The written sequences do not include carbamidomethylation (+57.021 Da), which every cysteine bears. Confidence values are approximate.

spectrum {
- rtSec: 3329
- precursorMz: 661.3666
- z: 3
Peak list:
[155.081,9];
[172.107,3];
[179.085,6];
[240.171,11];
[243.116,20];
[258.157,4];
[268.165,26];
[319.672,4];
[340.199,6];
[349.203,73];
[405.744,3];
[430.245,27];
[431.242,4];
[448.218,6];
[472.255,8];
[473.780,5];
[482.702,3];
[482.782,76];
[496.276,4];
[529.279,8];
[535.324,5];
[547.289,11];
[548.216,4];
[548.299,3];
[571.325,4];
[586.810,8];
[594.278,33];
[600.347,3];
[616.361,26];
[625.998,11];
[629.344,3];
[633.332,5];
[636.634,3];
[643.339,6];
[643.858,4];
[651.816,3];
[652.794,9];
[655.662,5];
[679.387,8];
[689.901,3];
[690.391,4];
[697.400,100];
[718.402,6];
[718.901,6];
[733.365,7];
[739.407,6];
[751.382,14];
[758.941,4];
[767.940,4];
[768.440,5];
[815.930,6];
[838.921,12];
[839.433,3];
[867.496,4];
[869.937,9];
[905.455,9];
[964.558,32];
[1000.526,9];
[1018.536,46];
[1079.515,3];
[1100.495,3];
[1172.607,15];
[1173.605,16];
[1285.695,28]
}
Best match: GSVGFVGFPGIPGLPGIPGTR (99%)
Modified residues: none; Formula: C93H144N24O24; Calculated mass: 1981.0785 Da; Precursor mass error: -0.3 ppm; Bonds covered: 11 of 20; Order not fixed by the main ion series: G1-F5, P9-G10, G16-I17, P18-R21
Fragment matches:
ion	m/z
internal-PG	155.081
y(2)-H2O	258.157
internal-PGI	268.165
y(7)-H2O²⁺	340.199
y(7)²⁺	349.203
y(8)²⁺	405.744
y(4)	430.245
b(5)	448.218
y(10)-H2O²⁺	473.780
y(10)²⁺	482.782
b(6)-H2O	529.279
internal-PGIPGL	535.324
b(6)	547.289
y(6)	600.347
y(13)²⁺	616.361
y(7)-H2O	679.387
y(14)²⁺	689.901
y(7)	697.400
y(15)²⁺	718.402
y(15)²⁺ M+1	718.901
b(8)-H2O	733.365
b(8)	751.382
y(16)-H2O²⁺	758.941
y(16)²⁺	767.940
y(16)²⁺ M+1	768.440
y(9)	867.496
b(10)	905.455
y(10)	964.558
b(11)-H2O	1000.526
b(11)	1018.536
b(13)	1172.607
b(13) M+1	1173.605
b(14)	1285.695

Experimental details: The fragments were produced by HCD. Origin: chemical peptide synthesis.